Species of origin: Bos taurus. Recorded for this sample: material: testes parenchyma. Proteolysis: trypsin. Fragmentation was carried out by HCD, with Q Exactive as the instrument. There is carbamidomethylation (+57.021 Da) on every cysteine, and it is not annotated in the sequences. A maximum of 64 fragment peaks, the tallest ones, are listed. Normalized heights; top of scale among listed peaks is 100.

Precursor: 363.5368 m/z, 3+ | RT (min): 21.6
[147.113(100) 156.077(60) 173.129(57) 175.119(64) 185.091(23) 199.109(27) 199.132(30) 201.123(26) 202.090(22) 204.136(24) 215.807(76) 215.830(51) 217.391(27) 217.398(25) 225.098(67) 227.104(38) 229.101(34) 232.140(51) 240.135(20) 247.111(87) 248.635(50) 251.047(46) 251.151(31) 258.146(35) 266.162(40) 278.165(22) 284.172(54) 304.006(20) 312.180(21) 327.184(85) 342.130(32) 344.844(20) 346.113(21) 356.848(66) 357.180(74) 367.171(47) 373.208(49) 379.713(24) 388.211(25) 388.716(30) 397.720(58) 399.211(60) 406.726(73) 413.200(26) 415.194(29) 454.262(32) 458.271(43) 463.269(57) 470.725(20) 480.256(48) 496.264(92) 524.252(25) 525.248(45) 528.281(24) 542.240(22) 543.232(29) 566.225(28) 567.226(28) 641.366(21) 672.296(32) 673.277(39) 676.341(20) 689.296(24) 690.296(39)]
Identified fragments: 175.119: y1, 248.635: y4++, 312.180: y2, 367.171: b4, 399.211: y3, 480.256: b5, 496.264: y4
Peptide: ASHALLPSHR
ID confidence: 90%
Competing matches: none in contention
Mods: none
Chemical formula: C47H77N17O13
Calculated monoisotopic mass: 1087.5887 Da
Precursor error: -0.1 ppm
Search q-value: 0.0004
Protein: Apoptotic chromatin condensation inducer 1 (ACIN1, A0ABI0NNR2)
Protein positions: 554-563
Precursor neutral mass: 1087.589 Da